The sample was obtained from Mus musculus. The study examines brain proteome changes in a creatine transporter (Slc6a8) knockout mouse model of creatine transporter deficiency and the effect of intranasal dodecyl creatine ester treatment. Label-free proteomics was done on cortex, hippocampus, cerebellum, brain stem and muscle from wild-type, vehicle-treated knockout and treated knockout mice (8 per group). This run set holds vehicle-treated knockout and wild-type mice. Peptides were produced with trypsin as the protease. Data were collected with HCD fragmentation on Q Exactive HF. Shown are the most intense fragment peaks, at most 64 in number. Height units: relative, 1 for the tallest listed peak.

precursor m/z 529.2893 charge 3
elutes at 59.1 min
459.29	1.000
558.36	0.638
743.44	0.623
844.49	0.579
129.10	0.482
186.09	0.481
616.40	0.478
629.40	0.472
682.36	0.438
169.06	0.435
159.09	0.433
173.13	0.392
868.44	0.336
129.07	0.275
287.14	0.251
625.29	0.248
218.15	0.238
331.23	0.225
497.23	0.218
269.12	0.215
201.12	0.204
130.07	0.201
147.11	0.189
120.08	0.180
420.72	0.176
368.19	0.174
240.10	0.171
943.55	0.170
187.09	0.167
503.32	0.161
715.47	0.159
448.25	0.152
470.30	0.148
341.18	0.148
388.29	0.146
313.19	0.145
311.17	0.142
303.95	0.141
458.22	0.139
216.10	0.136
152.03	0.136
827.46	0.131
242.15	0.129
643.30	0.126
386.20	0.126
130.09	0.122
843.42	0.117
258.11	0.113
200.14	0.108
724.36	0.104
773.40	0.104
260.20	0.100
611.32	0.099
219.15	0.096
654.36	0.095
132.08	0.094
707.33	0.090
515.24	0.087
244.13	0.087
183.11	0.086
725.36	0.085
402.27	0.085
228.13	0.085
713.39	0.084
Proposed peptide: GQTVEQVTNAVGALAK
ID confidence: confident, 99%
Could also be: none found
PTMs: none | Chemical formula: C67H116N20O24 | Theoretical neutral mass: 1584.8471 Da | Precursor mass error: -0.7 ppm | Bond coverage: 14 of 15 | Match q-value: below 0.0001 | From protein: Myosin-2 (Myh2, G3UW82) | Position in protein: 417-432 | Precursor neutral mass: 1584.846 Da
Fragment matches: GA internal = 129.07, y1-H2O = 129.10, y1-NH3 = 130.09, y1 = 147.11, b2-NH3 = 169.06, b2 = 186.09, y2-H2O = 200.14, y2-NH3 = 201.12, TN internal = 216.10, y2 = 218.15, QV internal = 228.13, EQ-H2O internal = 240.10, GAL internal = 242.15, EQ internal = 258.11, b3-H2O = 269.12, b3 = 287.14, GALA internal = 313.19, y3 = 331.23, b4-H2O = 368.19, b4 = 386.20, y4 = 402.27, QTVE internal = 458.22, y5 = 459.29, b5-H2O = 497.23, b5 = 515.24, y6 = 558.36, b6-H2O = 625.29, y7 = 629.40, b6 = 643.30, b7-H2O = 724.36, y8 = 743.44, y9-NH3 = 827.46, b8 = 843.42, y9 = 844.49, y10 = 943.55